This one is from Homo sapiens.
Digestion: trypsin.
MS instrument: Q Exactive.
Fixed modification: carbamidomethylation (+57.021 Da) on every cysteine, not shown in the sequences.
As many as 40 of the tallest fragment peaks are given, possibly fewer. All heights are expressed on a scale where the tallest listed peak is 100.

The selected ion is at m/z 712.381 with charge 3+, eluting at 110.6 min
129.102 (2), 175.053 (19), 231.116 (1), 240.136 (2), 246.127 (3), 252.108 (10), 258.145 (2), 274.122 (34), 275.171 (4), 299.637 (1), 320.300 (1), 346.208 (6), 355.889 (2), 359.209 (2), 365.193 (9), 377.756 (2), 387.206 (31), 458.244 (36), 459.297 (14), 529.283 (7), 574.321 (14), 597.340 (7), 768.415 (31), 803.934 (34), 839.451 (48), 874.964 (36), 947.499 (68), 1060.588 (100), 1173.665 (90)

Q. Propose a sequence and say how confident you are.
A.
  [Carbamyl]-MVLAAAGGVEHQQLLDLAQK [strong]

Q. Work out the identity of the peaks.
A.
129.102  y1-H2O
175.053  b1
246.127  a2
258.145  y2-NH3
274.122  b2
275.171  y2
346.208  y3
359.209  a3
387.206  b3
458.244  b4
459.297  y4
529.283  b5
574.321  y5
597.340  y10++
768.415  y14++
803.934  y15++
839.451  y16++
874.964  y17++

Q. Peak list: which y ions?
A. y2, y3, y4, y5, y10, y14, y15, y16 and y17.

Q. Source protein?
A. Cytochrome b-c1 complex subunit 1, mitochondrial (UQCRC1, P31930), residues 229 to 248.

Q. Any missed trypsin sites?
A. No site was missed.

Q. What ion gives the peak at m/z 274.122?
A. That peak, m/z 274.122, is b2: the first 2 residues (MV), charge 1+.